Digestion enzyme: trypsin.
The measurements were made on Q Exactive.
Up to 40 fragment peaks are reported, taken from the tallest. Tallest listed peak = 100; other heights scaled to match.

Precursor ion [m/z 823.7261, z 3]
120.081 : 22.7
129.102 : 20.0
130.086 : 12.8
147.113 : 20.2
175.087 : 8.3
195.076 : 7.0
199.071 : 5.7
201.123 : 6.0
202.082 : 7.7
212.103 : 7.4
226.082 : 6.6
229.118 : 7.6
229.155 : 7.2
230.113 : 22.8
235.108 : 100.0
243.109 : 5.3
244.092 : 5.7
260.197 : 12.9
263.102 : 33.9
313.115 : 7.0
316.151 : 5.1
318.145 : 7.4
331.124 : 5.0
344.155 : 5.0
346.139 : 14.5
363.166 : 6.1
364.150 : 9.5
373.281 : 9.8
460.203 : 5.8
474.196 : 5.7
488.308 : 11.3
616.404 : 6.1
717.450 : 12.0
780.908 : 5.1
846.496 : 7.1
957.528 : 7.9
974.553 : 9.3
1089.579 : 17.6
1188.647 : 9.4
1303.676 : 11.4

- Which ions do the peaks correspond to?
  147.113 y1+ +K
260.197 y2+ +L
373.281 y3+ +L
488.308 y4+ +D
616.404 y5+ +K
717.450 y6+ +T
846.496 y7+ +E
974.553 y8+ +Q
1089.579 y9+ +D
1188.647 y10+ +V
1303.676 y11+ +D
780.908 y14++ +GSL
263.102 b2+ +DF
364.150 b3+ +T
129.102 y1-H2O+
130.086 y1-NH3+
957.528 y8-NH3+
346.139 b3-H2O+
474.196 b4-H2O+
235.108 a2+
201.123 internal-SL
202.082 internal-NS
212.103 internal-TQ-H2O
229.118 internal-LD
230.113 internal-TQ
243.109 internal-QN
244.092 internal-DQ
313.115 internal-NSE-H2O
316.151 internal-SLD
331.124 internal-NSE
344.155 internal-TQN
120.081 imm. F

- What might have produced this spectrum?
  - DFTQNSESGSLDVDQETKDLLK 0.99